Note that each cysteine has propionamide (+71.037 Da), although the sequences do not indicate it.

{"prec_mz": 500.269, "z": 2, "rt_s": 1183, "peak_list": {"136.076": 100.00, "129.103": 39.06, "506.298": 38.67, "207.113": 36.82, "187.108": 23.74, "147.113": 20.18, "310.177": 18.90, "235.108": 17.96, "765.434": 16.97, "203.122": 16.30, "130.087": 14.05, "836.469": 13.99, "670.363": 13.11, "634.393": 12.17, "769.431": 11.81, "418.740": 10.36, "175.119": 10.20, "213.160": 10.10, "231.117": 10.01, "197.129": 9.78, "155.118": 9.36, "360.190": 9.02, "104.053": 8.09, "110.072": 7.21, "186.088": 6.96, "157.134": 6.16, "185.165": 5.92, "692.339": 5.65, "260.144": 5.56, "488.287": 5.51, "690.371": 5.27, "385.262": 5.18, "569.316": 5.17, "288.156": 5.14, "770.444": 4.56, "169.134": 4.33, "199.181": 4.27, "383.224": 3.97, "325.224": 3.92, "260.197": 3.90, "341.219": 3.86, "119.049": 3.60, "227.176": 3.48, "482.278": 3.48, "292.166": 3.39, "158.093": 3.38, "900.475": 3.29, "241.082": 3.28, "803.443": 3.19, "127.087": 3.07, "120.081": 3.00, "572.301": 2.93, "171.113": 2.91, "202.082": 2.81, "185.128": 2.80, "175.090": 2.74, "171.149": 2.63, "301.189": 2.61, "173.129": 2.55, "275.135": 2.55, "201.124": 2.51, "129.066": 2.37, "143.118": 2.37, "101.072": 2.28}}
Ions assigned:
- y1 +K, 147.11
- y2 +Y, 310.18
- y4 +PV, 506.30
- y5 +K, 634.39
- y6 +M, 765.43
- y6++, 383.22
- y7 +A, 836.47
- y7++, 418.74
- b2 +YA, 235.11
- b6, 690.37
- y1-H2O, 129.10
- y1-NH3, 130.09
- y2-H2O, 292.17
- y4-H2O, 488.29
- a2, 207.11
- internal-PV-CO, 169.13
- internal-PV, 197.13
- internal-MK, 260.14
- internal-KPV, 325.22
- internal-PVY, 360.19
- M immonium, 104.05
- Y immonium, 136.08
Best candidate: YAMKPVYK
Confidence: almost certain, 99%
Molecular formula: C48H74N10O11S
Theoretical neutral mass: 998.5259 Da
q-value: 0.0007
Precursor neutral mass: 998.523 Da
Termini: one end was not made by the enzyme

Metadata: Digestion enzyme: trypsin. Instrument = Q Exactive.